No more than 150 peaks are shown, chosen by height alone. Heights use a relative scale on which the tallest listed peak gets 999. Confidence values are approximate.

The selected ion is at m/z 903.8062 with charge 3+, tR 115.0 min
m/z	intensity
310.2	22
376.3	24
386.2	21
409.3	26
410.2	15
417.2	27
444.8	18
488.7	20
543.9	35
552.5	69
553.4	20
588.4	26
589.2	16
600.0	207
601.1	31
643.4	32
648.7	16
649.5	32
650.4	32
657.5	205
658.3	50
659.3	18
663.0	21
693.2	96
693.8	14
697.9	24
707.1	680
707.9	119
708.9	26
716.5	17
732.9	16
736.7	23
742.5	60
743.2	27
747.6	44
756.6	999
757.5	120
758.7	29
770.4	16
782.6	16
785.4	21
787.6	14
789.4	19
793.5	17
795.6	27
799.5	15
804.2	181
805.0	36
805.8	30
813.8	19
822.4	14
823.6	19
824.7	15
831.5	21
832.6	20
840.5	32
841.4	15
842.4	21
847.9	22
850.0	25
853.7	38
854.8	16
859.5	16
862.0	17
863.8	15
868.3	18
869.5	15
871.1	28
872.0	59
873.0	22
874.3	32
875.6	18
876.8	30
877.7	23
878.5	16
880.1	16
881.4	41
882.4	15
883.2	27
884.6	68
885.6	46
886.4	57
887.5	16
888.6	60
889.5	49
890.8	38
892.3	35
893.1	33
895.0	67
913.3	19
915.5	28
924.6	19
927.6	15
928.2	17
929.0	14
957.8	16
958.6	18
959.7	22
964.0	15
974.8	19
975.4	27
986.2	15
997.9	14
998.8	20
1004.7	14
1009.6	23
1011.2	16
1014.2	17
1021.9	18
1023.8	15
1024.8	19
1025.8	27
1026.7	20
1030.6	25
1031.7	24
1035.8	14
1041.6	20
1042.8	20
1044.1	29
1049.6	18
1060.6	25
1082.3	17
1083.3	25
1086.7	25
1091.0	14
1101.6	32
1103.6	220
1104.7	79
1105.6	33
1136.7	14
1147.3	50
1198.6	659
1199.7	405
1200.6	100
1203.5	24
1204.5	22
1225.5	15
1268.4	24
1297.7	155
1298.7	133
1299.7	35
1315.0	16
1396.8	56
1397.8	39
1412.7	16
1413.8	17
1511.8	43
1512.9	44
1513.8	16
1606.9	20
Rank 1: (tmt)-GDHSYVSQPLVVPADQQLEIER, confident
PTMs: a TMT 6/10/11-plex tag on the N-terminus | Elemental formula: C116[13C]4H190N31[15N]O39 | Precursor error: -0.2 ppm | Bond coverage: 11 of 21 | Peptide ends: one end was not made by the enzyme | Order not fixed by the main ion series: G1-V6, P9-L10, Q16-E19, I20-E21
Fragment assignments: 417.2 y3; 600.0 y10(2+); 649.5 y11(2+); 657.5 b10(2+); 707.1 b11(2+); 756.6 b12(2+); 804.2 y14(2+); 840.5 b14(2+); 888.6 b6; 915.5 y7; 975.4 b7; 1030.6 y8; 1101.6 y9; 1103.6 b8; 1104.7 b8 iso1; 1147.3 b19(2+); 1198.6 y10; 1199.7 y10 iso1; 1268.4 b21(2+); 1297.7 y11; 1298.7 y11 iso1; 1396.8 y12; 1397.8 y12 iso1; 1511.8 b12; 1512.9 b12 iso1; 1606.9 y14

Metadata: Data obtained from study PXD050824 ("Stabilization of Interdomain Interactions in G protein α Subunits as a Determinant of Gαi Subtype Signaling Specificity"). Sampled organism(s): Homo sapiens. Peptides were generated by digestion with trypsin. The spectra come from Orbitrap Fusion, and fragmentation was by CID. Fragment m/z values are accurate only to about 0.5.